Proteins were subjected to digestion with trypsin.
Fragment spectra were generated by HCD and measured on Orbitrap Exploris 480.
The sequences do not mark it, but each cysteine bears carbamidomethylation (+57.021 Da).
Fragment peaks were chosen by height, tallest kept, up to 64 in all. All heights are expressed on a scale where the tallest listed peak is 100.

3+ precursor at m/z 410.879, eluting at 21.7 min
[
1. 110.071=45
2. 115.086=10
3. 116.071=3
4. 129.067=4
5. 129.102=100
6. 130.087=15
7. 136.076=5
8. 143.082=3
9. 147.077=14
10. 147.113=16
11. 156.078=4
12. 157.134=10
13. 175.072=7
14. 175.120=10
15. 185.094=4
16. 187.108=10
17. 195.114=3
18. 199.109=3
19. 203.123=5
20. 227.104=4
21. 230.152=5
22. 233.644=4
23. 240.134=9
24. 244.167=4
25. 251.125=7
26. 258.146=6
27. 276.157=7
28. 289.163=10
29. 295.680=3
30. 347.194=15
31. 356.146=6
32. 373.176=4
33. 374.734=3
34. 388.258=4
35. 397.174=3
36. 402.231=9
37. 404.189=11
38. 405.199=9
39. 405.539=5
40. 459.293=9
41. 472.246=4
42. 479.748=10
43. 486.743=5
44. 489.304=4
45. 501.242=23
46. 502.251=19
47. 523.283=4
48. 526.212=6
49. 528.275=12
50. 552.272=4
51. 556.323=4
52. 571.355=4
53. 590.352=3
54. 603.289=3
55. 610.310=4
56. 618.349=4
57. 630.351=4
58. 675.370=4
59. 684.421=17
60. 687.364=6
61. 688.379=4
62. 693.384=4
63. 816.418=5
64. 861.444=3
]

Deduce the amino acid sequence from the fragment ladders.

Taking the precursor at m/z 410.879 with its charge of 3+, we get a neutral mass of 1229.615 Da.

We read the y series from the C-terminus, starting from water plus a proton (19.018):
y1 147.113: +128.095 = K
y2 276.157: +129.044 = E
y3 405.199: +129.042 = E
y4 502.251: +97.052 = P
y5 630.351: +128.100 = K
MH+ exceeds the last y ion by 600.27, corresponding to an unresolved gap

b fragments, read from the N-terminus, starting with one proton (1.007):
b2 258.146: +257.139 = a mass that would fit E + K, or R + T
b3 373.176: +115.030 = D
b4 472.246: +99.070 = V

The complement of y 630.351 lies 129.03 from b 472.246: E

Putting the steps together: [gap 257.139]DVEKPEEK. This is not a full sequence.

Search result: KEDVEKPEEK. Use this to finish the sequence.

257.139: KE, 257.138 by calculation
Whole peptide: calculated 1229.614 Da, measured 1229.615.

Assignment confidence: very high
Fragment matches: 147.113 is y1 +K; 276.157 is y2 +E; 405.199 is y3 +E; 502.251 is y4 +P; 630.351 is y5 +K; 258.146 is b2 +KE; 373.176 is b3 +D; 472.246 is b4 +V; 129.102 is y1-H2O; 130.087 is y1-NH3; 240.134 is b2-H2O; 356.146 is b3-NH3; 230.152 is a2